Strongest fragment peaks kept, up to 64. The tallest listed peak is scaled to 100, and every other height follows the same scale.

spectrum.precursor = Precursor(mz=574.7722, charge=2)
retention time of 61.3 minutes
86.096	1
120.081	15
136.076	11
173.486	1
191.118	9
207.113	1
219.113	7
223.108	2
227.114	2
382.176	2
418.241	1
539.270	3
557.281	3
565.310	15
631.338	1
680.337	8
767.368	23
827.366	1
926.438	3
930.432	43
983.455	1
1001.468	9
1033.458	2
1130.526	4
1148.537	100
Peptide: FAYSDSRVGF 0.99
PTMs: none
Cleavages seen: 8 of 9
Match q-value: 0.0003
Source protein: Glutathione-specific gamma-glutamylcyclotransferase 1 (CHAC1, Q9BUX1)
Order not fixed by the main ion series: S6-R7
Marked peaks:
p	1148.537
y8	930.432
y7	767.368
y5	565.310
immonium F	120.081
immonium Y	136.076
y9	1001.468
a2	191.118
y6	680.337
b2	219.113
b8	926.438
y2	223.108
b3	382.176
b7	827.366
b9	983.455

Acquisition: The sample was prepared from Homo sapiens. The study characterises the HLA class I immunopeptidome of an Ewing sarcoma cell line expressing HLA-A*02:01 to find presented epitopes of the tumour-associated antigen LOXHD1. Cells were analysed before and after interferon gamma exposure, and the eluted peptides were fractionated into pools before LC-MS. Sample conditions: run type: fraction series; strain: SK-N-MC expressing HLA-A*02:01; material: cells; health: Ewing sarcoma; treatment: untreated; extract: HLA class I peptides (bb7.2 immunoprecipitation); fraction: 10. The peptides were not produced by a protease digestion step. Acquisition was done on Orbitrap Fusion.